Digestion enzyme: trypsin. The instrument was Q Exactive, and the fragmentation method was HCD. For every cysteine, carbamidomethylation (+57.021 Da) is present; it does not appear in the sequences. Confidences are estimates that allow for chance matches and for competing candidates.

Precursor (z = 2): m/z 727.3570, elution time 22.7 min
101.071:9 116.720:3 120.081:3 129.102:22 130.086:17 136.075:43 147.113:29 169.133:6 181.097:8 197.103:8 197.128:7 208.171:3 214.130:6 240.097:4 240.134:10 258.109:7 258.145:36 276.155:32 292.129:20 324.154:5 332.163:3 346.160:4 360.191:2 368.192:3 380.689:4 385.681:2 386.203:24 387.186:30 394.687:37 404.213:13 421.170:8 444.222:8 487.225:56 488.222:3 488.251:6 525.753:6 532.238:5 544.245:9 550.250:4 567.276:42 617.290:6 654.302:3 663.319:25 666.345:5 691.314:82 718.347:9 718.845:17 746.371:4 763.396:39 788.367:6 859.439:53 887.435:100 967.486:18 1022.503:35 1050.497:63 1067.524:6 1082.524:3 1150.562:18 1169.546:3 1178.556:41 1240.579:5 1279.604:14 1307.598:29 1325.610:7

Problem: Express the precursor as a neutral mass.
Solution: The calculation (m/z − 1.00728) × 2 returns 1452.699 Da.

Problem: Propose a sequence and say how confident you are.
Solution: GRASDGFPVYQEK
Posterior probability: 99%

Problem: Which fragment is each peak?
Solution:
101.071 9 Imm-Q
116.720 3 none
120.081 3 Imm-F
129.102 22 y1-H2O
130.086 17 y1-NH3
136.075 43 Imm-Y
147.113 29 y1
169.133 6 int. PV-CO
181.097 8 none
197.103 8 b2-NH3
197.128 7 int. PV
208.171 3 none
214.130 6 b2
240.097 4 int. QE-H2O
240.134 10 none
258.109 7 int. QE
258.145 36 y2-H2O
276.155 32 y2
292.129 20 int. YQ
324.154 5 none
332.163 3 none
346.160 4 b7^2
360.191 2 int. PVY
368.192 3 none
380.689 4 none
385.681 2 b8-H2O^2
386.203 24 y3-H2O
387.186 30 y3-NH3
394.687 37 b8^2
404.213 13 y3
421.170 8 int. YQE
444.222 8 b9^2
487.225 56 b5
488.222 3 none
488.251 6 int. PVYQ
525.753 6 b10^2
532.238 5 none
544.245 9 b6
550.250 4 y4-NH3
567.276 42 y4
617.290 6 int. PVYQE
654.302 3 b12^2
663.319 25 a7
666.345 5 y5
691.314 82 b7
718.347 9 p-H2O^2
718.845 17 p-NH3^2
746.371 4 y6-NH3
763.396 39 y6
788.367 6 b8
859.439 53 a9
887.435 100 b9
967.486 18 y8
1022.503 35 a10
1050.497 63 b10
1067.524 6 none
1082.524 3 none
1150.562 18 a11
1169.546 3 y10
1178.556 41 b11
1240.579 5 y11
1279.604 14 a12
1307.598 29 b12
1325.610 7 none

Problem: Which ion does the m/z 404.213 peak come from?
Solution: The peak at m/z 404.213 is the ion y3, which here means the last 3 residues (QEK), charge 1+.

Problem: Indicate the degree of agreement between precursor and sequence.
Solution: The computed m/z is 727.3571; the error is therefore -0.2 ppm.

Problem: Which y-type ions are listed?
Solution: y1, y2, y3, y4, y5, y6, y8, y10 and y11.